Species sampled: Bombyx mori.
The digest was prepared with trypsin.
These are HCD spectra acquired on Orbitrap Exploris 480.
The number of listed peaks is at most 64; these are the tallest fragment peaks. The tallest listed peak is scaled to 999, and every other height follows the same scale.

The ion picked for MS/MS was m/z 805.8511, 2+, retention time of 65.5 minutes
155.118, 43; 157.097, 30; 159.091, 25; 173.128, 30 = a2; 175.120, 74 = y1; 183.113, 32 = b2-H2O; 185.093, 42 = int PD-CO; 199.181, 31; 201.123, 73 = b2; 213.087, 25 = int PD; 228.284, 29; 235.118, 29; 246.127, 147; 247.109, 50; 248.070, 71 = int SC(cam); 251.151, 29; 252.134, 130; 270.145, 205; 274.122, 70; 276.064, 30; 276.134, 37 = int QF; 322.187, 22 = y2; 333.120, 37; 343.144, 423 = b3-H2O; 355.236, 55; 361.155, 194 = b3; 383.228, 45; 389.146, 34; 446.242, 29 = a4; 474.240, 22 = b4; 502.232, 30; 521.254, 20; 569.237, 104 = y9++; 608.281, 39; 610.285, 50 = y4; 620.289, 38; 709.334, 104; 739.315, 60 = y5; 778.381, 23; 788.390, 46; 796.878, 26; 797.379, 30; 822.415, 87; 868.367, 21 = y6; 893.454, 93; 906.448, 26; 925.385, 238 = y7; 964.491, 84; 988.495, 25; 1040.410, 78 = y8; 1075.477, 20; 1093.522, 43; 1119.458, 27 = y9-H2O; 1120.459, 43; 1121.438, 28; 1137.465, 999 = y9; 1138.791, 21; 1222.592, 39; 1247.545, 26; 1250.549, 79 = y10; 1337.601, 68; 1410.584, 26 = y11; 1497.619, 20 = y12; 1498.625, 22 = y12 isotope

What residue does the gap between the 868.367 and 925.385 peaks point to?
The gap comes to 57.018. The residue that fits is glycine (G), residue mass 57.021.

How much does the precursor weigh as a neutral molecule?
Mass (neutral) 1609.688 Da, computed as (m/z − 1.00728) × 2.

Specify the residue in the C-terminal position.
The residue is arginine (R).

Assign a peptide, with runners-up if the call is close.
ISC(cam)LPDGEEC(cam)QFR (99%)
Apparently also in the isolation window: LC(cam)DEEAALTSTGMGR/2 at m/z 805.86, with b2 274.12, y5 521.25, y6 608.28, y7 709.33, y8 822.42, y9 893.45, y10 964.49, y13 1337.60